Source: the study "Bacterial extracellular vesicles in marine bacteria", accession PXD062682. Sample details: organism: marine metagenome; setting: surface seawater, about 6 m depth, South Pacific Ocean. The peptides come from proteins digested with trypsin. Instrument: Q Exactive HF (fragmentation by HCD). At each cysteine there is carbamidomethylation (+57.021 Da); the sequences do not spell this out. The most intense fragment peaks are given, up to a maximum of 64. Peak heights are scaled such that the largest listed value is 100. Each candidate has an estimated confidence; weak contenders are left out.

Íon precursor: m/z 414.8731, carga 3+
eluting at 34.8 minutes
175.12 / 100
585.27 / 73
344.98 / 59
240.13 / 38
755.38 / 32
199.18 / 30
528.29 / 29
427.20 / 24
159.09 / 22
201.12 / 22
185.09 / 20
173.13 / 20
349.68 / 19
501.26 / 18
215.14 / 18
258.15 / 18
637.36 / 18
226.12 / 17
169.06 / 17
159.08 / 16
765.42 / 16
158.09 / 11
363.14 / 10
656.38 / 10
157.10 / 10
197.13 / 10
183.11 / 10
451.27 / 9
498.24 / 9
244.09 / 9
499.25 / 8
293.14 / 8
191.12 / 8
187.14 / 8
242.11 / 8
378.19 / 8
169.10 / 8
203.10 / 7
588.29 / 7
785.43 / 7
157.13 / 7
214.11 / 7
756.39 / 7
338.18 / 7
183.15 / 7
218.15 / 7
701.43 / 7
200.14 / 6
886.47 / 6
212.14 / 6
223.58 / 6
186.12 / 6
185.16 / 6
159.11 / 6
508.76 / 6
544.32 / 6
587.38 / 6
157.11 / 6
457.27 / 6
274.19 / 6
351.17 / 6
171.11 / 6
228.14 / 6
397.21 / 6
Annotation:
ion	m/z
y1	175.12
y3	427.20
y3 2+	214.11
y4	498.24
y5	585.27
y5 2+	293.14
y6 2+	349.68
y7	755.38
y7 2+	378.19
y1-H2O	157.11
y1-NH3	158.09
b2-H2O	169.06
a2	159.08
a3	258.15
Match: EGVTTGISAHDR - very strong, 98%
Molecular formula: C50H83N17O20
Share of listed intensity explained: 37%
Bond coverage: 6 of 11
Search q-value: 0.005
Measured neutral mass: 1241.597 Da
Stretches of unproven order: E1-T5, H10-D11